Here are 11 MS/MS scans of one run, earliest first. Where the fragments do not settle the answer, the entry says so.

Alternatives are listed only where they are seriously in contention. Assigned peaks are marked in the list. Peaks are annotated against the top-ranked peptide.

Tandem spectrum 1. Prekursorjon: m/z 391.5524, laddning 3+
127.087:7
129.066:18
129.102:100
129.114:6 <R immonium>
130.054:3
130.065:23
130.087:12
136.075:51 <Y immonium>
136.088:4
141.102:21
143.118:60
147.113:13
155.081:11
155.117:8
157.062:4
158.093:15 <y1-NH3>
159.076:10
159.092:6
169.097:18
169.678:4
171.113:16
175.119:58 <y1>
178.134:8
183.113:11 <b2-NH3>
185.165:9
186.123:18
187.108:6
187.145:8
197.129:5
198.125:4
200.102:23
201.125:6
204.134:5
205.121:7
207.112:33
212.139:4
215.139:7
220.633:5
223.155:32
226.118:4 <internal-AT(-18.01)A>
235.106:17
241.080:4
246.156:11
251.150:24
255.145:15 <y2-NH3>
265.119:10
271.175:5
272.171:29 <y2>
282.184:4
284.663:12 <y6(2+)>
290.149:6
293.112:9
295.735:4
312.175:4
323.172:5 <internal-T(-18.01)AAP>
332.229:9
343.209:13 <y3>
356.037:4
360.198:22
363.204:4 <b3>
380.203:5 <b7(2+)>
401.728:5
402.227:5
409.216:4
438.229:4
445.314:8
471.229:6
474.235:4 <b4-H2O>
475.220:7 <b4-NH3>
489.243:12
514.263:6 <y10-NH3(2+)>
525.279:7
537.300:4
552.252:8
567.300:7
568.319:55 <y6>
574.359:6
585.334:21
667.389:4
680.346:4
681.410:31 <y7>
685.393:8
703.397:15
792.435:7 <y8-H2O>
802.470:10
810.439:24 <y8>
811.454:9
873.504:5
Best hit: KAYELAT(-18.01)AAPR, very likely
Mass error: +0.4 ppm; Bonds covered: 7 of 10

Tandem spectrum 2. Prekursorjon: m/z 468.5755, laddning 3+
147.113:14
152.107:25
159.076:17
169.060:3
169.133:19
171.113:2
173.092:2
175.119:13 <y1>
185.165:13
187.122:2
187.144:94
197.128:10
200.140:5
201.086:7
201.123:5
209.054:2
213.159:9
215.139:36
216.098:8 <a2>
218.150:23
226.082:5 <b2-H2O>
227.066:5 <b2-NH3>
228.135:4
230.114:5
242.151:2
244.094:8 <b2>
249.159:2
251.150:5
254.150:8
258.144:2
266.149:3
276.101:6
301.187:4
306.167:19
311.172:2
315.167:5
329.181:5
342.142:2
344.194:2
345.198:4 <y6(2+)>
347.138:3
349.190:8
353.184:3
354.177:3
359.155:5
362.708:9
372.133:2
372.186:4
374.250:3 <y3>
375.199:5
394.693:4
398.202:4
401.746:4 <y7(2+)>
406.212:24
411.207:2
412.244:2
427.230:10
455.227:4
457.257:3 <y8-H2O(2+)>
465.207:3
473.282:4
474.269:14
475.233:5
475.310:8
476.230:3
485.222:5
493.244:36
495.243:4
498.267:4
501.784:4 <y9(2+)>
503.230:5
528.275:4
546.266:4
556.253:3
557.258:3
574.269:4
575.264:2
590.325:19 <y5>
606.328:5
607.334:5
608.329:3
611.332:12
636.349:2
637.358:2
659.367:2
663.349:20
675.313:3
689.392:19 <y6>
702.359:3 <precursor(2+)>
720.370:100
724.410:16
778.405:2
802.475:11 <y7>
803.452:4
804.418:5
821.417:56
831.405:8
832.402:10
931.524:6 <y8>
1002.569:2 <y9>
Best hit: DQSAAEIVDTAKR, very likely
Mass error: -0.4 ppm; Bonds covered: 8 of 12; Termini: one end was not made by the enzyme

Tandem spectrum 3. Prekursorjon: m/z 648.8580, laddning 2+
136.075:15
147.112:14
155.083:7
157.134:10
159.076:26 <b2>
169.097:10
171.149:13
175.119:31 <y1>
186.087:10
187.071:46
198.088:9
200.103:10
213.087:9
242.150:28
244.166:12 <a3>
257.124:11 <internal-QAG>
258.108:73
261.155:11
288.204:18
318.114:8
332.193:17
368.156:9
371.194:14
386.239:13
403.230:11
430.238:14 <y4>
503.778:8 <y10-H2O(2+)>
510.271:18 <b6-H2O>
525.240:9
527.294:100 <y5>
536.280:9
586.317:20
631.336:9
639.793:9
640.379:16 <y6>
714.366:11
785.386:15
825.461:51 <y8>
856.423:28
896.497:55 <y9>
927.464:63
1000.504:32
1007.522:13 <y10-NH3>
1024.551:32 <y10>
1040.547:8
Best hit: SAIQAGQLPPGTR as its M+1 isotope, near certain
Bonds covered: 8 of 12

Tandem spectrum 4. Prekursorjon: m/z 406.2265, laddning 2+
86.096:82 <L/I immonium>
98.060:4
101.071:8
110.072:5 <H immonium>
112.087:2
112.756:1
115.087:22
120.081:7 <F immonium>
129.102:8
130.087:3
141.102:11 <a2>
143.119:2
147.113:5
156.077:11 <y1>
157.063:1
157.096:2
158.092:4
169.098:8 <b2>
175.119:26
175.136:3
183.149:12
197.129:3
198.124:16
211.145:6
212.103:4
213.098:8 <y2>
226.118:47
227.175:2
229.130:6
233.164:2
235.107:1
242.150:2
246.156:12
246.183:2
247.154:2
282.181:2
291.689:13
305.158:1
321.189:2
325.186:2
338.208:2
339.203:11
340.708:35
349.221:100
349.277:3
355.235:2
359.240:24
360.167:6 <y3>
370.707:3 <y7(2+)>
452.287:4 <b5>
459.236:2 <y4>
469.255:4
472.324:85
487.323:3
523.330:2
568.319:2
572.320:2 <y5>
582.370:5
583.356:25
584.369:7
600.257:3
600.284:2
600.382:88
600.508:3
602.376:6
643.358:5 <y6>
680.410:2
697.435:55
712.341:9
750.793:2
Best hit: APALVFGH, very likely
Mass error: -0.5 ppm; Bonds covered: 7 of 7; Termini: one end was not made by the enzyme

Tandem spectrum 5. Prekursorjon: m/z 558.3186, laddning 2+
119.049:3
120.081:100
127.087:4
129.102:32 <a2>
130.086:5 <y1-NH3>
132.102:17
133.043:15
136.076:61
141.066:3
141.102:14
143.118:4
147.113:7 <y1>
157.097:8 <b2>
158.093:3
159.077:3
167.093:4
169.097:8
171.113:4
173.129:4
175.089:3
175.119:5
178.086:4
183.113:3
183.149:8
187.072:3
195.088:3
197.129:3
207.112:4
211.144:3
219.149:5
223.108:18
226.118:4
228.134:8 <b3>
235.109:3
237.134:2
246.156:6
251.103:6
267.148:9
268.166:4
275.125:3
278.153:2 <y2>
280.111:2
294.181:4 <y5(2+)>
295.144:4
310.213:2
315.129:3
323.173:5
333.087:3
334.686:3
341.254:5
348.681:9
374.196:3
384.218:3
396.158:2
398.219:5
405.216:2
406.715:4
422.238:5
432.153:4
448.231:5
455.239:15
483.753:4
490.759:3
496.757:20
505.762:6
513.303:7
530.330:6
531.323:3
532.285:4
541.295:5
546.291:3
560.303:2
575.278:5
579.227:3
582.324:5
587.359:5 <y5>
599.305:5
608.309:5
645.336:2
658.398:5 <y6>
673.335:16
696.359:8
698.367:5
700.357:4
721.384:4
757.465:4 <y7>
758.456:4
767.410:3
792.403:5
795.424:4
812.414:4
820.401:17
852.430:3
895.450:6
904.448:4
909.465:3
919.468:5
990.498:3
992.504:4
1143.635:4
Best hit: GVAMVAPVIMK, very likely
Mass error: -1.4 ppm; Bonds covered: 7 of 10; Termini: one end was not made by the enzyme

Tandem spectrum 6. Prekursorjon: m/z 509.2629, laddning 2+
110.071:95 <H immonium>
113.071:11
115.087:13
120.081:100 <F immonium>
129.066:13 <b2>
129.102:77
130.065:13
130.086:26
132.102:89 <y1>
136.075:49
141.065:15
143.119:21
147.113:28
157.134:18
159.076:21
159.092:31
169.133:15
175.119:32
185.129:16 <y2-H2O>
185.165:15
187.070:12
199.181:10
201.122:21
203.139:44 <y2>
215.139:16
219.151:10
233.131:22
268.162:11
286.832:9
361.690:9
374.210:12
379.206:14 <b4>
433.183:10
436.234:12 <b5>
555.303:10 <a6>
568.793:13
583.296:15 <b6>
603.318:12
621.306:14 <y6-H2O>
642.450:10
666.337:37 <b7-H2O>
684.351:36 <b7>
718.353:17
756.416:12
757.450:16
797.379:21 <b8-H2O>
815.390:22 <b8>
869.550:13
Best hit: AGLHGFTMAL, near certain
Mass error: -0.1 ppm; Bonds covered: 7 of 9; Termini: one end was not made by the enzyme

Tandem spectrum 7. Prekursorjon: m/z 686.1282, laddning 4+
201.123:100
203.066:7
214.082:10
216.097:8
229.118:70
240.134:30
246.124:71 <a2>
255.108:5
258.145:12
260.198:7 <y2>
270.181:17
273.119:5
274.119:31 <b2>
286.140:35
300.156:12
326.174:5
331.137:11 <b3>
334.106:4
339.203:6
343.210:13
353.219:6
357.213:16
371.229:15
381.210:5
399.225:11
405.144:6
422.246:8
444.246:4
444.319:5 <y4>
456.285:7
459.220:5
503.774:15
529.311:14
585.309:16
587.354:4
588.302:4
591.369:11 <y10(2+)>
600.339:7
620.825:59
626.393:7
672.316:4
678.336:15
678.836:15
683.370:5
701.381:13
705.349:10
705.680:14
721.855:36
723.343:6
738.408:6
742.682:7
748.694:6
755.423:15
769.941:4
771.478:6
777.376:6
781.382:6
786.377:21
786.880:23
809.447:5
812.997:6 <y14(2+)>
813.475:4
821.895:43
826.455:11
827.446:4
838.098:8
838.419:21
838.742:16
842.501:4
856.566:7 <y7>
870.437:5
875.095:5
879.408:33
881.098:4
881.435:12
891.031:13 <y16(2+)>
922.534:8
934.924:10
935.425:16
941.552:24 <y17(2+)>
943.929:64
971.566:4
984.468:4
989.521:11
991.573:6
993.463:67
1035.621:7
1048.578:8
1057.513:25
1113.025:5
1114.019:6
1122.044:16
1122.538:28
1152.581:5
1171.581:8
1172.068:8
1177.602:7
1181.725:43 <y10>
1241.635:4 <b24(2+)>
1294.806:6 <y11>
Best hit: SWGASGTNVTGVSDKLPLDK(+57.02)QVALIK, long shot

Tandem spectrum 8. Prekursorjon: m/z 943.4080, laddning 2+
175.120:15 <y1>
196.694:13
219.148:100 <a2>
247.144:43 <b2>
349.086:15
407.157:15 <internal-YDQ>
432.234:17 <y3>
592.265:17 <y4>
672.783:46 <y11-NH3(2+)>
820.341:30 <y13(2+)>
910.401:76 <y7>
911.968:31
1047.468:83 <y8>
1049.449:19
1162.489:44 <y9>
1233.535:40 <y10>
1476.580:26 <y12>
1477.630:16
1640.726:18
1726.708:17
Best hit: FVYDQADHGFNC(+57.02)WAR, near certain
Mass error: +0.7 ppm; Bonds covered: 9 of 14; Termini: one end was not made by the enzyme

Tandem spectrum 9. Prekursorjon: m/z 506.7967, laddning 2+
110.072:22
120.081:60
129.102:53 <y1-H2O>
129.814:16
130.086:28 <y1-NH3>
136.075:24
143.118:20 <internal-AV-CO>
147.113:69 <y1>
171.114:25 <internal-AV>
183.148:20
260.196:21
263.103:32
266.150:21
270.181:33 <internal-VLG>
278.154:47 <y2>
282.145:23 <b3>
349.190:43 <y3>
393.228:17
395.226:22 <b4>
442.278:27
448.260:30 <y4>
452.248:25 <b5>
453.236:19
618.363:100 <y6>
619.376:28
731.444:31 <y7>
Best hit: (-18.01)-EAVLGLVAMK, likely

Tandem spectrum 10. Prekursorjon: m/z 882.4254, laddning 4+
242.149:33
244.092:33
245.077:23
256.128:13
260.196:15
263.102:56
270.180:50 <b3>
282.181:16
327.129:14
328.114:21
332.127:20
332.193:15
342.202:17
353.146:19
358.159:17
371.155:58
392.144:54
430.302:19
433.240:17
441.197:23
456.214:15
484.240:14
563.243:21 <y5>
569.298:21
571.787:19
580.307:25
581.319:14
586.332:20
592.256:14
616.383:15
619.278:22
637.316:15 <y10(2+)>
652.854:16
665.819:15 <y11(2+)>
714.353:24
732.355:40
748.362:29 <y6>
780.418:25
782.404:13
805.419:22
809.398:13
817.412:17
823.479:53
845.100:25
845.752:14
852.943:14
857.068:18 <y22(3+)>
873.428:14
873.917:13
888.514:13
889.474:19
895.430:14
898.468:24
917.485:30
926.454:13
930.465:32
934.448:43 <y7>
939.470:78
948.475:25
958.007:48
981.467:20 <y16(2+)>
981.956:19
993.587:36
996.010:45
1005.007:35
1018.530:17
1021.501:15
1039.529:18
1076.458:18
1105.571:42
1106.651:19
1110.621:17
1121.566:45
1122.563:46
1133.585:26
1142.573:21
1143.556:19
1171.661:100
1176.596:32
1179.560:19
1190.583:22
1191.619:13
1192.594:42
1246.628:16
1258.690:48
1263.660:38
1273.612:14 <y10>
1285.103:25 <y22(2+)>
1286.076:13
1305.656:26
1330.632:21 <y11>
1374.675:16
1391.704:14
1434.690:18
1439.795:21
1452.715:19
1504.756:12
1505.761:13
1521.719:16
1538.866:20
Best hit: GVILDQFANPDNPLAHYETTGPEIWK(+57.02)DTDGR, toss-up

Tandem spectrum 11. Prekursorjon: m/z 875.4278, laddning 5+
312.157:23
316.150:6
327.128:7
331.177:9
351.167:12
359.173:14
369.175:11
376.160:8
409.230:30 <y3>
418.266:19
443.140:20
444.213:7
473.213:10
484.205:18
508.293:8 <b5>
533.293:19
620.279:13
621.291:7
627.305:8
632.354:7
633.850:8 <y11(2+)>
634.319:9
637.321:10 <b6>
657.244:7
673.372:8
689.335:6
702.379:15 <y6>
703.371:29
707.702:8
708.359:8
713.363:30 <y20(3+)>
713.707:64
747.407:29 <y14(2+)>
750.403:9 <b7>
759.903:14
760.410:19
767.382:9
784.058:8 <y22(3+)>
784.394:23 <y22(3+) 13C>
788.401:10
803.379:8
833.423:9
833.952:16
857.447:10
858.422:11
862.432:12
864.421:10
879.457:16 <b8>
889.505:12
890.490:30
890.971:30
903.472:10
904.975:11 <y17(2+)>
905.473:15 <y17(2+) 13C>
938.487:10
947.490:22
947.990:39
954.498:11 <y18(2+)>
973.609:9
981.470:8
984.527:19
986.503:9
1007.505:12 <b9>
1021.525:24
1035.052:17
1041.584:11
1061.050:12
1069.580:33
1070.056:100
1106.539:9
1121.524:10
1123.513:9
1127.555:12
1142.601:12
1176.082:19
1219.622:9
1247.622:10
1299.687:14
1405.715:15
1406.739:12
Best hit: VHGLTEIEQFNETFGTAFPDDDVDTVGGLLTNHVGHVPHR as its M+2 isotope, very likely
Bonds covered: 13 of 39

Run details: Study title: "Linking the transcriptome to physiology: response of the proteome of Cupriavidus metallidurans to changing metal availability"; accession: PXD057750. The sample under study is from Cupriavidus metallidurans CH34. Ultrasonication, ultracentrifugation into soluble and membrane fractions, SP3 digestion with trypsin/Lys-C, C18 cleanup; 180 min nanoLC gradient, Orbitrap Exploris 480 with FAIMS, label-free. Sample conditions: medium: Tris-buffered mineral salt medium with sodium gluconate. The enzyme used for digestion was trypsin. Run on Orbitrap Exploris 480, fragmented with HCD.